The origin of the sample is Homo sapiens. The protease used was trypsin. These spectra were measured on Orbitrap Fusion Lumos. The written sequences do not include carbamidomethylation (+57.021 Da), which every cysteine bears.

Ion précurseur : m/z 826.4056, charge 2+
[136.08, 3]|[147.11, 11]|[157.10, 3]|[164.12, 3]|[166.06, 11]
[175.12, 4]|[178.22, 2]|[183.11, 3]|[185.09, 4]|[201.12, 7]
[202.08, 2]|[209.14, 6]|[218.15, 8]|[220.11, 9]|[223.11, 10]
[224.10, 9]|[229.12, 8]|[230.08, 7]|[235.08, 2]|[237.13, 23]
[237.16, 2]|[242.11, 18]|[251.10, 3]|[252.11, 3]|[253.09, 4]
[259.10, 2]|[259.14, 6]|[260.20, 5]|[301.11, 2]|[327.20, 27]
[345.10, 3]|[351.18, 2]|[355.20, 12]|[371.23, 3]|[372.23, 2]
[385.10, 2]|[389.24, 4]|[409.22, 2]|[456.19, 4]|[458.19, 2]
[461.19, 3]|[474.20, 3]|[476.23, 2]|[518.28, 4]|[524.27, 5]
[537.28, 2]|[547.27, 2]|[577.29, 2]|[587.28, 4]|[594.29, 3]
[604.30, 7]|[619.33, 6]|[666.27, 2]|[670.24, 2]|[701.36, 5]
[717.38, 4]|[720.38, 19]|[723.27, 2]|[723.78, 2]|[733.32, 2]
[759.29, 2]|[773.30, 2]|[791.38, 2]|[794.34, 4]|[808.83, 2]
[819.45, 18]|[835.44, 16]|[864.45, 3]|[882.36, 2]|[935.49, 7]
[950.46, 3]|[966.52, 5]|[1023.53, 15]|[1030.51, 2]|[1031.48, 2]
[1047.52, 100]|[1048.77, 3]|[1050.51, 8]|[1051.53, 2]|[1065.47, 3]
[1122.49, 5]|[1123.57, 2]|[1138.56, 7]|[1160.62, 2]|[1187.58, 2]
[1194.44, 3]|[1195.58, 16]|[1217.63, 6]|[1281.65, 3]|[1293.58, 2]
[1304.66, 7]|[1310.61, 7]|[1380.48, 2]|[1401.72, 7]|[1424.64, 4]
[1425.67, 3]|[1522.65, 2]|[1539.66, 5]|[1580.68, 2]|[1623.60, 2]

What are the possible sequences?
SYPSGIPDGQLQAYR (confident, 99%)

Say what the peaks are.
| m/z | ion |
|---|---|
| 136.08 | immonium Y |
| 175.12 | y1 |
| 223.11 | a2 |
| 224.10 | int PSG-H2O |
| 242.11 | int PSG |
| 251.10 | b2 |
| 301.11 | int DGQ |
| 355.20 | int PSGI |
| 409.22 | y3 |
| 474.20 | b5-H2O |
| 524.27 | y9++ |
| 537.28 | y4 |
| 587.28 | b6-H2O |
| 701.36 | y13++ |
| 835.44 | y7 |
| 950.46 | y8 |
| 1047.52 | y9 |
| 1160.62 | y10 |
| 1217.63 | y11 |
| 1304.66 | y12 |
| 1401.72 | y13 |

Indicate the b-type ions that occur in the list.
b2.

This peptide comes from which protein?
Ufm1-specific protease 2 (UFSP2, Q9NUQ7), residues 213 to 227.